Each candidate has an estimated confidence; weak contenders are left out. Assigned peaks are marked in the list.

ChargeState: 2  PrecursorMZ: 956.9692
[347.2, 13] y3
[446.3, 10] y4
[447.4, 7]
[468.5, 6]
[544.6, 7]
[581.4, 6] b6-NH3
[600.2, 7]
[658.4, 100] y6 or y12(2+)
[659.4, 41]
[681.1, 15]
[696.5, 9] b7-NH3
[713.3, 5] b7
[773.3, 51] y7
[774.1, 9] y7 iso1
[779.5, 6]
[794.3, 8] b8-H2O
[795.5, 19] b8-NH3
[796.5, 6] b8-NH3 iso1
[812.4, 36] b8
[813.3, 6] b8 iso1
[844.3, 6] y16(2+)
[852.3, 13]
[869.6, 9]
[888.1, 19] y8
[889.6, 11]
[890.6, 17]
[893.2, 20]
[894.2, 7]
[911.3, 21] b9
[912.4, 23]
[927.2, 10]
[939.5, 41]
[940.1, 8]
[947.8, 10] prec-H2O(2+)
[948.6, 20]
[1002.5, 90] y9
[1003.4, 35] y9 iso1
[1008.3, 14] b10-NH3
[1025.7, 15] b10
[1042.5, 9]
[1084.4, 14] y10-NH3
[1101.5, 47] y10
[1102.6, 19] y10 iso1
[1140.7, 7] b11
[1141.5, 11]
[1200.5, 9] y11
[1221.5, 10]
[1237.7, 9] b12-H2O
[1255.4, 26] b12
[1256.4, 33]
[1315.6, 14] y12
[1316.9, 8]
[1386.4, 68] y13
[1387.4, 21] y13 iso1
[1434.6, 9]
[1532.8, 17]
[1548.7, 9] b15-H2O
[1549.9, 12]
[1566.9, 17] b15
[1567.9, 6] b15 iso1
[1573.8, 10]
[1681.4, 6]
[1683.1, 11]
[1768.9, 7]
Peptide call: LINSVADVVNDDPDVDGR
How sure: 99%
Calculated monoisotopic mass: 1911.9174 Da | Mass error: +3.4 ppm | Intensity explained: 65% | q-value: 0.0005 | Species: Butyrivibrio fibrisolvens

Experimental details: Digestion was done with trypsin. The data were collected using CID fragmentation. Expect fragment mass errors of up to 0.5 m/z.